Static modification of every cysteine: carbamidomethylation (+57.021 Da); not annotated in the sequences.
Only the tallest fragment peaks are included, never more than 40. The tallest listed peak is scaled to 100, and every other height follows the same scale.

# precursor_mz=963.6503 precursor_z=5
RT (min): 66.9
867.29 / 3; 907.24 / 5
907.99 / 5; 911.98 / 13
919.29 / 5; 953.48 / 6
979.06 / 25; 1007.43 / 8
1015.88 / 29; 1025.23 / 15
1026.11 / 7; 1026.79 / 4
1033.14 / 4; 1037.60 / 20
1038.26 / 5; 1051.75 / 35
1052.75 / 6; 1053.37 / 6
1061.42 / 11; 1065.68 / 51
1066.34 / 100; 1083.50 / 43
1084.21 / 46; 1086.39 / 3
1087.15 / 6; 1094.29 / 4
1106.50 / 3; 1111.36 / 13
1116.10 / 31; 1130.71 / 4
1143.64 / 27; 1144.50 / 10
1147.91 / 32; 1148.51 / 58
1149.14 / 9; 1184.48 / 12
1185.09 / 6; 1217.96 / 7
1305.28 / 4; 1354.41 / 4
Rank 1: LIEEAGGSFTCVYMTHEGLYQELHPEEYPIFMDQELPERR, 60%
Annotation:
ion	m/z
y14++	911.98
y16++	1025.23
y28+++	1184.48

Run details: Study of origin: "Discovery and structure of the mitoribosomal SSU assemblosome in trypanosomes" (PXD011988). The material is from Trypanosoma brucei brucei TREU927. Experimental condition: strain: TREU927; material: affinity-purified mitoribosomal small subunit assembly intermediate. Protein cleavage by trypsin. Instrument | LTQ Orbitrap Elite. Low-resolution MS/MS; allow 0.5 m/z on fragment masses.